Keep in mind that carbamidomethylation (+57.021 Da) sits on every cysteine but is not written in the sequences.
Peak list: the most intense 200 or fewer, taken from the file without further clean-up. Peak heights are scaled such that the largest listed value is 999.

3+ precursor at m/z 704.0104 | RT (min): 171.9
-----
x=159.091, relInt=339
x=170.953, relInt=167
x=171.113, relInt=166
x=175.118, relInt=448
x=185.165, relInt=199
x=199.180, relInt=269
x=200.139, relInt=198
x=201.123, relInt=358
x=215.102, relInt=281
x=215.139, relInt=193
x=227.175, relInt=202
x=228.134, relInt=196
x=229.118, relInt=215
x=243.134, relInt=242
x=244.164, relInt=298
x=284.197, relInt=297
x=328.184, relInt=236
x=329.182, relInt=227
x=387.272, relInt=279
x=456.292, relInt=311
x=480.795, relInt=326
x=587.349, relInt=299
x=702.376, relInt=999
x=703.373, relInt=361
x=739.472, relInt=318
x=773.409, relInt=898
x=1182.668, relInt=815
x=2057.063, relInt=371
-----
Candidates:
  IENIQQFSDDFADAEVIR (90%)
Modified residues: none | Chemical formula: C92H140N24O33 | Precursor mass error: +3.7 ppm | Bond coverage: 6 of 17 | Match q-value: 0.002 | Protein match: DNA helicase II (uvrD, G3XD04) | Location: 263-280
Peak assignments: 175.118 y1; 215.139 a2; 243.134 b2; 329.182 a3; 387.272 y3; 587.349 y5; 702.376 y6; 703.373 y6 M+1; 773.409 y7

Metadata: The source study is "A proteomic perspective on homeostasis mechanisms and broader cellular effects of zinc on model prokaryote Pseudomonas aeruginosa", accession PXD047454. The sample comes from Pseudomonas aeruginosa PAO1. Sample conditions: material: cells; medium: M9 minimal medium; time: 16 h (mid-log phase). Enzyme used for proteolysis: trypsin. The experiment used Q Exactive as its mass spectrometer.